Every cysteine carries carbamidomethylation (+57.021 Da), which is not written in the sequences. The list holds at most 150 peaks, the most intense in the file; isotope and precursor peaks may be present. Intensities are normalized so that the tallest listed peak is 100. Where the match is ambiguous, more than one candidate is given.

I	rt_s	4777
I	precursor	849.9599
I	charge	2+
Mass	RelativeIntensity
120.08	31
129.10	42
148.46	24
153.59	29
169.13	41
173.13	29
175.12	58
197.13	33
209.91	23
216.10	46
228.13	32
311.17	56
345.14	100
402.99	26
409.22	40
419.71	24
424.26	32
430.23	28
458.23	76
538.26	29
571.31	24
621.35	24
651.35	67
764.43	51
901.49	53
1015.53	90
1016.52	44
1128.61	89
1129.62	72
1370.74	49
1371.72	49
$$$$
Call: ISQEILNHLIEAYR
Estimated confidence: high, 99%
PTMs: none; Formula: C76H123N21O23; Calculated mass: 1697.9101 Da; Cleavages seen: 10 of 13; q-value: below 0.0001; Protein's organism: Nitrospira moscoviensis; Observed mass: 1697.905 Da; Residues the ladder does not order: I1-Q3, A12-Y13
Ion assignments:
175.12 → y1
409.22 → y3
538.26 → y4
651.35 → y5
764.43 → y6
901.49 → y7
1015.53 → y8
1128.61 → y9
621.35 → y10^2
1370.74 → y11
458.23 → b4
571.31 → b5
311.17 → b3-H2O
173.13 → a2
430.23 → a4
216.10 → int SQ
228.13 → int LN
345.14 → int SQE
1016.52 → y8 13C
1129.62 → y9 13C

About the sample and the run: Sample source (organism): Nitrospira moscoviensis. Recorded for this sample: run type: fraction series; strain: M-1; genome: NZ_CP011801.1; material: cells; medium: NOB mineral salts medium with nitrite; setting: membrane bioreactor, steady state; extract: soluble protein fraction, high pH reversed-phase fractionated; fraction: high pH fraction 8. Proteolysis: trypsin. Source instrument: Q Exactive.